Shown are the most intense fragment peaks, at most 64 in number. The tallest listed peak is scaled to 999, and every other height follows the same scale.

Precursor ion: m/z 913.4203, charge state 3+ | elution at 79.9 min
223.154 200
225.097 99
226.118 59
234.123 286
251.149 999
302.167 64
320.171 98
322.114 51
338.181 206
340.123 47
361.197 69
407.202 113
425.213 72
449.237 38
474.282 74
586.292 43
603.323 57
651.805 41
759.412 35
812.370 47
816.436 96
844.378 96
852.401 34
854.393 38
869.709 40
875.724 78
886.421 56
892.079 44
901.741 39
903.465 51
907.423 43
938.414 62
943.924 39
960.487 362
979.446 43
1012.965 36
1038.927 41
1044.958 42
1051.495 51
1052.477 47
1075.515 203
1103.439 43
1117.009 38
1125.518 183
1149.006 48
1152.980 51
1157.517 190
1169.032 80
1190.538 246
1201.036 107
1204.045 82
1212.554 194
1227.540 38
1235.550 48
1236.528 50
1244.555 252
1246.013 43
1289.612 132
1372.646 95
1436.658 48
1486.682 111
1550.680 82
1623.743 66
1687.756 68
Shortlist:
1. LHSSPQMAAQHNM[Oxidation]VDDGSGGVEIWR | 99%
Chemical formula: C114H176N36O39S2
Calculated mass: 2737.2337 Da
Matched intensity: 83%
Bond coverage: 20 of 24
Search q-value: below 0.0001
Protein: Scinderin (Scin, Q60604)
Neutral mass: 2737.239 Da
Stretches of unproven order: P5-Q6, A9-Q10, G20-V21, W24-R25
Explained peaks: 223.154 (a2); 225.097 (int(HS)); 226.118 (int(PQ)); 251.149 (b2); 302.167 (y4^2); 320.171 (b3-H2O); 338.181 (b3); 361.197 (y2); 407.202 (b4-H2O); 425.213 (b4); 474.282 (y3); 586.292 (y4-NH3); 603.323 (y4); 651.805 (b12^2); 759.412 (y6); 816.436 (y7); 844.378 (y15^2); 852.401 (b8); 875.724 (y24^3); 892.079 (prec-CH4SO^3); 903.465 (y8); 907.423 (prec-H2O^3); 943.924 (y17^2); 960.487 (y9); 979.446 (y18^2); 1012.965 (y19-CH4SO^2); 1044.958 (y19^2); 1051.495 (b10); 1075.515 (y10); 1125.518 (y21-CH4SO^2); 1149.006 (y21-NH3^2); 1157.517 (y21^2); 1169.032 (y22-CH4SO^2); 1190.538 (y11); 1201.036 (y22^2); 1212.554 (y23-CH4SO^2); 1235.550 (y23-H2O^2); 1244.555 (y23^2); 1289.612 (y12); 1372.646 (y13-CH4SO); 1436.658 (y13); 1486.682 (y14-CH4SO); 1550.680 (y14); 1623.743 (y15-CH4SO); 1687.756 (y15)

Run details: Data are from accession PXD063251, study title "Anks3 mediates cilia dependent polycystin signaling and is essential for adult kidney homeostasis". Species of origin: Mus musculus. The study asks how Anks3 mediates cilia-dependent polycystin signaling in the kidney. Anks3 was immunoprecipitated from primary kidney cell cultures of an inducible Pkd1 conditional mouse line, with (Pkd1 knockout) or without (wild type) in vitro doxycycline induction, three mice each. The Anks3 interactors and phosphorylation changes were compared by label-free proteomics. Sample conditions: strain: Pkd1 flox/flox; Pax8rtTA; TetOCre; material: primary kidney cell culture; extract: anti-Anks3 immunoprecipitate, 75 kDa gel band. The protein sample was treated with trypsin for digestion. Data acquired on Q Exactive Plus.